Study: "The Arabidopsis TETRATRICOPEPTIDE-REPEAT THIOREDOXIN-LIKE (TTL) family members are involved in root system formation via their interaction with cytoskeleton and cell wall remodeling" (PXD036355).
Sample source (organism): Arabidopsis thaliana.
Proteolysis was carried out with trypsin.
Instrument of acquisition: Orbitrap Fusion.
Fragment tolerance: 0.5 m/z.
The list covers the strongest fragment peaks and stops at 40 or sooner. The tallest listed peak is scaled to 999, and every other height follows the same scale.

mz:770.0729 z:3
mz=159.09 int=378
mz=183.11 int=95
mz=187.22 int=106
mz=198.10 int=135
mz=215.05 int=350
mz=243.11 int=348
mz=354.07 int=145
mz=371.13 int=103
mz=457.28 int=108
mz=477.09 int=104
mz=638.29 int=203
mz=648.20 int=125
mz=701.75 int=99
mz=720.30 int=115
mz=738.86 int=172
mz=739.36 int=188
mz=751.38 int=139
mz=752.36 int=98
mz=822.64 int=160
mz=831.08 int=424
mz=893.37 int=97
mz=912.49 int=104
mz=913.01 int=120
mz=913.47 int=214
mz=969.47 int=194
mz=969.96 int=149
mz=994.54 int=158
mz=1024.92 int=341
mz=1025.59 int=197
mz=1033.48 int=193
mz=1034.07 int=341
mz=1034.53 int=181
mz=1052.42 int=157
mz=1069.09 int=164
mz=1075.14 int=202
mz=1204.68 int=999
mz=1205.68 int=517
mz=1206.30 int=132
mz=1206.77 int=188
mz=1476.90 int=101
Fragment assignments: y5 (638.29), y6 (751.38), y9 (994.54), y11 (1204.68), y14 (1476.90), y14++ (739.36), y16++ (831.08), y17++ (912.49), y18++ (969.47), y19++ (1033.48), y20++ (1069.09), b2 (243.11), b3 (371.13), b5 (648.20), b3-NH3 (354.07), a2 (215.05), a4 (457.28), y8 or b17++ (893.37), y11 13C (1205.68)
Sequences that fit:
1. [Carbamidomethyl]-NAQNYAIGSKPLTAALNVYSR | probable, 85%
Mods: carbamidomethylation on the N-terminus
Molecular formula: C101H162N30O32
Explained intensity: 56%
Backbone bonds with an ion: 10 of 20
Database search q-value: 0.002
Residues the ladder does not order: A6-I7, G8-K10, P11-L12, T13-A15, N17-R21